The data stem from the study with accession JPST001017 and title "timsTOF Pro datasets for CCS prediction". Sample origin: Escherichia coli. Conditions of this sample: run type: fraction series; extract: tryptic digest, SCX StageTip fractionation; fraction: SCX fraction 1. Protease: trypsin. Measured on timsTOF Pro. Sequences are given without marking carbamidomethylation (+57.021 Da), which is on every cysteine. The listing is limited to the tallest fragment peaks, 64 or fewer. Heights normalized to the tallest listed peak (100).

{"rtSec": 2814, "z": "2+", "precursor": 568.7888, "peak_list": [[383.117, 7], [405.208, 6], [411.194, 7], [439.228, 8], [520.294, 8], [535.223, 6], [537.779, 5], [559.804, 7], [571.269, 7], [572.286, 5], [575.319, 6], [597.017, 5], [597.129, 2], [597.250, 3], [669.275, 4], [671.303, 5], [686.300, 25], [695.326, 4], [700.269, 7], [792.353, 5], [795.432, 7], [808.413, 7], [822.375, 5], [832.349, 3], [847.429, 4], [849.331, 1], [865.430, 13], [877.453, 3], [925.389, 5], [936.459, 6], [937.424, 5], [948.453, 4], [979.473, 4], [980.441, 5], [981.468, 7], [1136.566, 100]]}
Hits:
1) RDGLEDYIR (99%)
PTMs: none
Molecular formula: C48H77N15O17
Calculated mass: 1135.5622 Da
Mass error: +0.8 ppm
Bonds covered: 4 of 8
Annotation: y5 695.326; y6 +L 808.413; y7 +G 865.430; b6 686.300; y7-18 847.429; b6-17 669.275; b7-17 832.349; parent 1136.566